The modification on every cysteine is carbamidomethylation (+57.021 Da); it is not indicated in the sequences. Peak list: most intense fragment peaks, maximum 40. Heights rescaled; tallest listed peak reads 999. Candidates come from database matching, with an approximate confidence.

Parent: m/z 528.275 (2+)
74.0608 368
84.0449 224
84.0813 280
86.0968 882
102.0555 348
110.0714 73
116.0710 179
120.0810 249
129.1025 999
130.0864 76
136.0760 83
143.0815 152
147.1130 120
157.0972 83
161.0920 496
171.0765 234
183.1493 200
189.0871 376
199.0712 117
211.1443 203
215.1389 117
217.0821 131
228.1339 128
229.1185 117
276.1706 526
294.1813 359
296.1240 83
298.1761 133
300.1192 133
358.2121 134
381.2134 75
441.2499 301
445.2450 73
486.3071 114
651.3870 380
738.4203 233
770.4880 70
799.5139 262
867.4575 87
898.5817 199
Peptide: TSESPIFKF, probability 99%
Molecular formula: C50H74N10O15 | Calculated mass: 1054.5335 Da | Share of listed intensity explained: 70% | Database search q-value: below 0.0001
Peak assignments: a1 = 74.0608; imm(E-H2O) = 84.0449; imm(K-NH3) = 84.0813; imm(L/I) = 86.0968; imm(E) = 102.0555; imm(F) = 120.0810; a2 = 161.0920; b2-H2O = 171.0765; internal-PI-CO = 183.1493; b2 = 189.0871; internal-SE-H2O = 199.0712; internal-PI = 211.1443; internal-SE = 217.0821; y2-H2O = 276.1706; y2 = 294.1813; internal-SPI = 298.1761; b3-H2O = 300.1192; internal-PIF = 358.2121; y3 = 441.2499; internal-SPIF = 445.2450; internal-PIFK = 486.3071; y5 = 651.3870; y6 = 738.4203; y7 = 867.4575

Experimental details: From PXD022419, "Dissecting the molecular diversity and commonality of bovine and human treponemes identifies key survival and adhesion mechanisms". Sample conditions: organism: Treponema phagedenis; material: cell pellet. Enzyme: trypsin. Source instrument: Q Exactive.